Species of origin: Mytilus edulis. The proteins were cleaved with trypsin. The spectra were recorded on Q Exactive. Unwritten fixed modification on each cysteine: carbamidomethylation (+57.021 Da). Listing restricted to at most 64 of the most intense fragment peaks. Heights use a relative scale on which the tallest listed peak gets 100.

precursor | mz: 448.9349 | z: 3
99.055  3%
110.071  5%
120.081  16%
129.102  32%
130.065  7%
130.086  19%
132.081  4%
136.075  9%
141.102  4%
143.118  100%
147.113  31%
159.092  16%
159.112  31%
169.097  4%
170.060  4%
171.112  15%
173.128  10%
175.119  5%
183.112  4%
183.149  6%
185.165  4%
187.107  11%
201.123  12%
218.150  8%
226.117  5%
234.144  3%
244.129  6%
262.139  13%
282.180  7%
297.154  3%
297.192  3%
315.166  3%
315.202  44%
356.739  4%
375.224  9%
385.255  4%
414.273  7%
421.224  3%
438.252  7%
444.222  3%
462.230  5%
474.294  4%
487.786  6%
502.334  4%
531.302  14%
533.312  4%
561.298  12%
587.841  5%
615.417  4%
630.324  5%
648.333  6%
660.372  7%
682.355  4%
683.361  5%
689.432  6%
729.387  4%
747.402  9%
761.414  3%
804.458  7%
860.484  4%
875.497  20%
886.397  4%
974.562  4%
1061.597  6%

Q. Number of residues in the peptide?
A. It has 13 residues.

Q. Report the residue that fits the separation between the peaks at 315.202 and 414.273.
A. The difference is 99.071, which corresponds to valine (V), residue mass 99.068.

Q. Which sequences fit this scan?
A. GIISVADKFVPAK
Est. probability: 99%

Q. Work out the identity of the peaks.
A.
  120.08 Imm-F
  129.10 y(1)-H2O
  130.09 y(1)-NH3
  141.10 internal PA-CO
  143.12 a(2)
  147.11 y(1)
  159.11 internal SV-CO
  169.10 internal PA
  171.11 b(2)
  187.11 internal SV
  201.12 y(2)-NH3
  218.15 y(2)
  244.13 internal DK
  297.19 y(3)-H2O
  315.17 internal ADK
  315.20 y(3)
  414.27 y(4)
  438.25 y(8)^2
  487.79 y(9)^2
  531.30 y(10)^2
  587.84 y(11)^2
  689.43 y(6)
  804.46 y(7)
  875.50 y(8)
  974.56 y(9)
  1061.60 y(10)